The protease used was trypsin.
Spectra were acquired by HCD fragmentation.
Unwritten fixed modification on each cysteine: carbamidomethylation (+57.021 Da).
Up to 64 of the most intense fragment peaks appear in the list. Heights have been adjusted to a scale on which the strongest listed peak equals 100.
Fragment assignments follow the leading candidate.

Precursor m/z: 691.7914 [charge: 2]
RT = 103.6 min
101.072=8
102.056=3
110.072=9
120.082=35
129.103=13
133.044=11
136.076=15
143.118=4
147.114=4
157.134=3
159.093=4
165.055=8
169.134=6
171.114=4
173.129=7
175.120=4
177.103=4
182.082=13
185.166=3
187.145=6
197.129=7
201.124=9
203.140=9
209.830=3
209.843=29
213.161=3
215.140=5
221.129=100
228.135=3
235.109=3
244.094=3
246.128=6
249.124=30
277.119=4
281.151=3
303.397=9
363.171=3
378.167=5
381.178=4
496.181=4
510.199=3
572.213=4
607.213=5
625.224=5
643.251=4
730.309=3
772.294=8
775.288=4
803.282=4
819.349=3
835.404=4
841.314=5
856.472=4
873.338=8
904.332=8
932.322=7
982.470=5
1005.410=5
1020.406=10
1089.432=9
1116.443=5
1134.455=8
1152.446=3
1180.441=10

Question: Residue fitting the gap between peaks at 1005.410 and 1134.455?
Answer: For a gap of 129.045, the match is glutamate (E), with residue mass 129.043.

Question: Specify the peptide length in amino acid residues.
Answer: Residue count: 12.

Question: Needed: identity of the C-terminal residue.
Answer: That is alanine (A).

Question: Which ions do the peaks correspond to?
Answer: imm. E 102.056; imm. H 110.072; imm. F 120.082; imm. C(cam) 133.044; y2 203.140; a2 221.129; internal ADG 244.094; b2 249.124; internal FE 277.119; y3 363.171; b3 378.167; y7 819.349; b8 873.338; y9 1005.410; b9 1020.406; y10-H2O 1116.443; y10 1134.455; a10 1152.446; b10 1180.441

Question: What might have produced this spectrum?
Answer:
  TFEADGHDFCLA (very strong, 99%)

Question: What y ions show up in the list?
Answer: y2, y3, y7, y9 and y10.

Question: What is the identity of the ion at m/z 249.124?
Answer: The identity of the m/z 249.124 peak is b2: the first 2 residues (TF), charge 1+.

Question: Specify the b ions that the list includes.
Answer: b2, b3, b8, b9 and b10.